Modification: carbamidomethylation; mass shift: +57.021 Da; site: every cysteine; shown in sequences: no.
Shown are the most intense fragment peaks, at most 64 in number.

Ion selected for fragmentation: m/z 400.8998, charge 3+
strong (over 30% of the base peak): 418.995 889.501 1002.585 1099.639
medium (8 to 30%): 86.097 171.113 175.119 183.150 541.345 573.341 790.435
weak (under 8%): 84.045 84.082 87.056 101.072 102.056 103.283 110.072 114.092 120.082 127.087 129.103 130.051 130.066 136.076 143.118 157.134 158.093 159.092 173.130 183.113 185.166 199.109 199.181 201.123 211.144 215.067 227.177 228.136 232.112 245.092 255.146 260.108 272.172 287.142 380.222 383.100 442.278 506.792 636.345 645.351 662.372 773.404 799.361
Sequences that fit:
* TPLVQFSRPR (prob. 99%)
PTMs: none
Elemental formula: C54H89N17O14
Theoretical neutral mass: 1199.6775 Da
Mass error: +0.1 ppm
Cleavages seen: 7 of 9
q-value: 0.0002
Fragment matches: 1002.585 is y8; 1099.639 is y9; 889.501 is y7; 86.097 is L/I immonium; 790.435 is y6; 183.150 is int(PL-CO); 175.119 is y1; 171.113 is a2; 211.144 is int(PL); 84.045 is Q-NH3 immonium; 120.082 is F immonium; 199.109 is b2; 272.172 is y2; 101.072 is Q immonium; 158.093 is y1-NH3; 662.372 is y5; 645.351 is y5-NH3; 228.136 is int(VQ); 773.404 is y6-NH3; 255.146 is y2-NH3

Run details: Species: Pseudomonas aeruginosa BWHPSA046. Recorded for this sample: strain: PAO1; material: total cell lysate; extract: streptavidin enrichment of desthiobiotin-clicked proteins. Digested with trypsin. The measurements were made on Q Exactive Plus. Fragments with a clear isotope pattern were recalculated as singly charged ions.